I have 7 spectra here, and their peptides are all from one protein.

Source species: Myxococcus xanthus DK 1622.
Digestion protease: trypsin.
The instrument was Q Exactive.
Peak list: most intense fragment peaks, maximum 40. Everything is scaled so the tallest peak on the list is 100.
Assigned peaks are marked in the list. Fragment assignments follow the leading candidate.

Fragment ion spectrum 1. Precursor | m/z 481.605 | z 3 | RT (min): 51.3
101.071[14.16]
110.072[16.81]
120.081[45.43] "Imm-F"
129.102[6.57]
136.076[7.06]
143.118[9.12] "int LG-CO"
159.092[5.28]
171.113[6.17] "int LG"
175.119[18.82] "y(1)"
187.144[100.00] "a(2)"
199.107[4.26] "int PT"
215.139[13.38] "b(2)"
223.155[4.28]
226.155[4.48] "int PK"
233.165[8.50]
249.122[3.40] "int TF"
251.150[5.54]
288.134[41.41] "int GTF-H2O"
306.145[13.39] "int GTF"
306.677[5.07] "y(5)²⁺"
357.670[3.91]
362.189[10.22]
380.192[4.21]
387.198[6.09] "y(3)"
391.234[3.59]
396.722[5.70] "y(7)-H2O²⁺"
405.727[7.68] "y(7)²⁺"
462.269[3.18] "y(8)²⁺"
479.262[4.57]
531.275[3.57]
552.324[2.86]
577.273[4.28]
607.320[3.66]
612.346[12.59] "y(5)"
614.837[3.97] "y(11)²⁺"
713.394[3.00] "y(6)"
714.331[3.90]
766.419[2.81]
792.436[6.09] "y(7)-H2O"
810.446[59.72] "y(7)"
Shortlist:
1) TLGTFIPTPKPDR (0.99)
Likely interfering peptide: HIEVQILGDQHGHLIHC(+57.02)LER/5 at m/z 481.65, with b(2) 251.150, b(3) 380.192, b(4) 479.262, y(4) 577.273, b(5) 607.320, y(5) 714.331

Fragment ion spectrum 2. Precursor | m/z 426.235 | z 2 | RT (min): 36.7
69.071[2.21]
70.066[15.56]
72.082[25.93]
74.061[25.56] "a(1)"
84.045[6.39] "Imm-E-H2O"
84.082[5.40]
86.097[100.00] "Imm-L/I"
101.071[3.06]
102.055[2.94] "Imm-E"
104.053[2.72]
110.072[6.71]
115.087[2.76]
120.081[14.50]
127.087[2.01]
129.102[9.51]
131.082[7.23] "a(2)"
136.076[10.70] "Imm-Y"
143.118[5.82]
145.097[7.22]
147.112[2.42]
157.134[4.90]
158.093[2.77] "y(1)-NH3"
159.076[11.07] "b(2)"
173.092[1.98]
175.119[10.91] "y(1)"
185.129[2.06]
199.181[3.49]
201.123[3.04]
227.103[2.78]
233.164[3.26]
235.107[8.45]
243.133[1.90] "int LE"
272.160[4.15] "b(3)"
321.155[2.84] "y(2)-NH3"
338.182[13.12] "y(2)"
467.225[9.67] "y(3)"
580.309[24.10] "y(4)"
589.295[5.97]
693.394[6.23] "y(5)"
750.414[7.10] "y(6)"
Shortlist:
1) TGILEYR (0.99)

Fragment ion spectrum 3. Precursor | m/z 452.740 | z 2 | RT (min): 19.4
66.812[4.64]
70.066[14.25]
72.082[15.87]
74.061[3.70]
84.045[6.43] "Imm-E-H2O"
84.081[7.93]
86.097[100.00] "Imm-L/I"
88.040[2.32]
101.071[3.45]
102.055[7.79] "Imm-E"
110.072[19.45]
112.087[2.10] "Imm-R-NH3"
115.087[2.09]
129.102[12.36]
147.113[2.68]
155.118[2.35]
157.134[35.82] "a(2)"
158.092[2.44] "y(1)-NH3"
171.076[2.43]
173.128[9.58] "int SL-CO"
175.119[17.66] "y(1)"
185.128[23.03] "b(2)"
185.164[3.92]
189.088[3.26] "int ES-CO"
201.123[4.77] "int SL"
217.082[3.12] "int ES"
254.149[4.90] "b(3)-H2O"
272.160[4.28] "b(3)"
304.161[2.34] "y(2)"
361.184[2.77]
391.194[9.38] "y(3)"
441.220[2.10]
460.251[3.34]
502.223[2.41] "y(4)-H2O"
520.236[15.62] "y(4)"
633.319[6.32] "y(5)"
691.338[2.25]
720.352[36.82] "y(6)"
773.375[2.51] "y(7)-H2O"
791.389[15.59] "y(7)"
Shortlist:
1) LASLESER (0.99)

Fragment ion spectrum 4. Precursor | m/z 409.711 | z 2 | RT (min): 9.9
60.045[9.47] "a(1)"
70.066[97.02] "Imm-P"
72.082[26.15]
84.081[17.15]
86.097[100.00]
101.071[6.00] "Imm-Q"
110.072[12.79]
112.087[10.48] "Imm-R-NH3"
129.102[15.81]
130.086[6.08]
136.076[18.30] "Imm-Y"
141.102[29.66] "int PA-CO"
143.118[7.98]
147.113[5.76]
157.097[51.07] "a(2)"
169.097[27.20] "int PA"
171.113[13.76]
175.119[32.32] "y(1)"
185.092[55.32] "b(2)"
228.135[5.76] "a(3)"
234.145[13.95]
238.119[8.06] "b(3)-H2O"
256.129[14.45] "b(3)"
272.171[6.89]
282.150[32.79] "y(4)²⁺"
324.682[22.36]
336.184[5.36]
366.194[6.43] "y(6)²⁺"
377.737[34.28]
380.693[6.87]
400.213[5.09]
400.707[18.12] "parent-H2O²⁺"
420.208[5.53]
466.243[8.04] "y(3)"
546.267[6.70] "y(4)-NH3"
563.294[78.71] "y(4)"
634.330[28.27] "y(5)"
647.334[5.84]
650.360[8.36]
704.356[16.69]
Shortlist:
1) SPAPYQR (0.99)

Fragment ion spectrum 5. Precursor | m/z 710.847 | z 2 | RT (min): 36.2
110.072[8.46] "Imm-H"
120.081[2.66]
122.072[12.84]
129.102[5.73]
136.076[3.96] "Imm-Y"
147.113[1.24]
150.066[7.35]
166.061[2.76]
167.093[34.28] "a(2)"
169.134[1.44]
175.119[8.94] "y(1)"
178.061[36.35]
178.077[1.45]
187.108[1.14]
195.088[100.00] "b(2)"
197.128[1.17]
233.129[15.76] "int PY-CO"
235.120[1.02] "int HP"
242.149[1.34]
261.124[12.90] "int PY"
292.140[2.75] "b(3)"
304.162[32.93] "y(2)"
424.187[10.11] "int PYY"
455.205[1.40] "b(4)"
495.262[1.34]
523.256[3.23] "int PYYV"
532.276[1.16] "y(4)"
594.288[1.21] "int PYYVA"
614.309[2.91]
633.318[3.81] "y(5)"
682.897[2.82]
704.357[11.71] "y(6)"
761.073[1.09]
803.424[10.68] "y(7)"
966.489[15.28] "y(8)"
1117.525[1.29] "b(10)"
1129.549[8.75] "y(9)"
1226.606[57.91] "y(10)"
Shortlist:
1) GHPYYVATLDER (0.99)

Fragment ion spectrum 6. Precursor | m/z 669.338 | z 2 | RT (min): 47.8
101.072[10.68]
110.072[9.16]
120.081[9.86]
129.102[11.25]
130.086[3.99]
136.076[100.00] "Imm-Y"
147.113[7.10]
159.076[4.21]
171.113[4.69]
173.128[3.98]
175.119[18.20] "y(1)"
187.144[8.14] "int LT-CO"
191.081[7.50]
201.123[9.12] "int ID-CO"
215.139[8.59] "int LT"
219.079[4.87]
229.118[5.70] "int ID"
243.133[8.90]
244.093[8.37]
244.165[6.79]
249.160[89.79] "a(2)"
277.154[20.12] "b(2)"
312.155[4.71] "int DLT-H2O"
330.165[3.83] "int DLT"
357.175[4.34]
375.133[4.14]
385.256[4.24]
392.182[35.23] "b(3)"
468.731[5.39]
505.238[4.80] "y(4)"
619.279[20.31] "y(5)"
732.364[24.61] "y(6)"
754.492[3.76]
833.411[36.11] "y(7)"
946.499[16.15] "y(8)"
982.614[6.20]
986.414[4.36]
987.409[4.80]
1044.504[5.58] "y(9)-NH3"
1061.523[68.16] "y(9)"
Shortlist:
1) YIDLTINNSER (0.99)

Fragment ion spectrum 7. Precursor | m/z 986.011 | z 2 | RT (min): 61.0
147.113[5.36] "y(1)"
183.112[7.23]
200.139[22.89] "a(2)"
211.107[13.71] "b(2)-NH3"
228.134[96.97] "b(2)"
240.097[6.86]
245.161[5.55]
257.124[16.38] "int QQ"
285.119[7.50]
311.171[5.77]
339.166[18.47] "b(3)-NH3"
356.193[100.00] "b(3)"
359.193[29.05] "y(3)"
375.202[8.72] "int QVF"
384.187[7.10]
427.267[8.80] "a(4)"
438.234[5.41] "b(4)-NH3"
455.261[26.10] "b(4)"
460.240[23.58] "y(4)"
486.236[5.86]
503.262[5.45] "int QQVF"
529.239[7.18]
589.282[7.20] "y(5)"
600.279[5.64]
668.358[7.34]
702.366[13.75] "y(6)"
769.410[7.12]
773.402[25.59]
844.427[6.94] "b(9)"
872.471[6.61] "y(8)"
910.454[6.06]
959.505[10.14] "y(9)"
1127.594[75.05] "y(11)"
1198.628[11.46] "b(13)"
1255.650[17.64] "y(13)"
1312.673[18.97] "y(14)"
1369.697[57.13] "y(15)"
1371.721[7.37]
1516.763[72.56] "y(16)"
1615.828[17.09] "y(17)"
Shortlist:
1) VQQVFGGGAPASVALETPDK (0.99)

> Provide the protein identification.
Peptidase, M16B family member (MXAN_7497, Q1CVH3).

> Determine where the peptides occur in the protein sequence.
YIDLTINNSER (412-422), TLGTFIPTPKPDR (468-480), LASLESER (642-649), GHPYYVATLDER (671-682), SPAPYQR (733-739), VQQVFGGGAPASVALETPDK (740-759), TGILEYR (867-873).

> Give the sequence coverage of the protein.
8% coverage, from 78 of 953 residues.